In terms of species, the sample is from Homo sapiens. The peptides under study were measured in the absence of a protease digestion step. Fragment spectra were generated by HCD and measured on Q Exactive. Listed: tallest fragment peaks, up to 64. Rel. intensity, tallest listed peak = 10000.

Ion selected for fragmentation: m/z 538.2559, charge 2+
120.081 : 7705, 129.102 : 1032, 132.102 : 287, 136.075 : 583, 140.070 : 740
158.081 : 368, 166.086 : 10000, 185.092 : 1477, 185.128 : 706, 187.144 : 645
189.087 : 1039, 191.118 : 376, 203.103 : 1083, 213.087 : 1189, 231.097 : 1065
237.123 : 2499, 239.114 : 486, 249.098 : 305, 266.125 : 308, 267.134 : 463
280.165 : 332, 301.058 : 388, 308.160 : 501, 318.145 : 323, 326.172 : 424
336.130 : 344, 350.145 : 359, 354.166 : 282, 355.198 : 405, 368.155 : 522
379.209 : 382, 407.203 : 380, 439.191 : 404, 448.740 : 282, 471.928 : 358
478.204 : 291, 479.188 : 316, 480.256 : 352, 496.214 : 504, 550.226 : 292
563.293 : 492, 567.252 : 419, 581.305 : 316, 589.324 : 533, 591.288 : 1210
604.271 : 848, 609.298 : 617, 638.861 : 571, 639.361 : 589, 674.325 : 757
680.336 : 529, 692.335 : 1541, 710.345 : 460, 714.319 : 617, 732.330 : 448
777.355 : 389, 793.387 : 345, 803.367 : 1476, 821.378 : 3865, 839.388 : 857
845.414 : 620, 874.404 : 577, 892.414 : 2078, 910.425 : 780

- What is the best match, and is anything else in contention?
  ETIQHTEAF
Certainty: almost certain

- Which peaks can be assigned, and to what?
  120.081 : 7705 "F immonium", 129.102 : 1032 "n/a", 132.102 : 287 "n/a", 136.075 : 583 "n/a", 140.070 : 740 "n/a"
158.081 : 368 "n/a", 166.086 : 10000 "y1", 185.092 : 1477 "n/a", 185.128 : 706 "n/a", 187.144 : 645 "n/a"
189.087 : 1039 "n/a", 191.118 : 376 "n/a", 203.103 : 1083 "a2", 213.087 : 1189 "b2-H2O", 231.097 : 1065 "b2"
237.123 : 2499 "y2", 239.114 : 486 "internal HT", 249.098 : 305 "n/a", 266.125 : 308 "internal QH", 267.134 : 463 "n/a"
280.165 : 332 "n/a", 301.058 : 388 "n/a", 308.160 : 501 "n/a", 318.145 : 323 "n/a", 326.172 : 424 "b3-H2O"
336.130 : 344 "n/a", 350.145 : 359 "internal HTE-H2O", 354.166 : 282 "n/a", 355.198 : 405 "n/a", 368.155 : 522 "internal HTE"
379.209 : 382 "internal IQH", 407.203 : 380 "n/a", 439.191 : 404 "internal HTEA", 448.740 : 282 "n/a", 471.928 : 358 "n/a"
478.204 : 291 "n/a", 479.188 : 316 "n/a", 480.256 : 352 "internal TIQH", 496.214 : 504 "internal QHTE", 550.226 : 292 "n/a"
563.293 : 492 "n/a", 567.252 : 419 "n/a", 581.305 : 316 "a5", 589.324 : 533 "n/a", 591.288 : 1210 "b5-H2O"
604.271 : 848 "y5", 609.298 : 617 "b5", 638.861 : 571 "n/a", 639.361 : 589 "n/a", 674.325 : 757 "n/a"
680.336 : 529 "n/a", 692.335 : 1541 "b6-H2O", 710.345 : 460 "b6", 714.319 : 617 "y6-H2O", 732.330 : 448 "y6"
777.355 : 389 "n/a", 793.387 : 345 "n/a", 803.367 : 1476 "n/a", 821.378 : 3865 "b7-H2O", 839.388 : 857 "b7"
845.414 : 620 "y7", 874.404 : 577 "n/a", 892.414 : 2078 "b8-H2O", 910.425 : 780 "b8"

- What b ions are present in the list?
  b2, b5, b6, b7 and b8.

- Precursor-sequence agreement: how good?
  The deviation from the calculated m/z of 538.2564 is -0.9 ppm.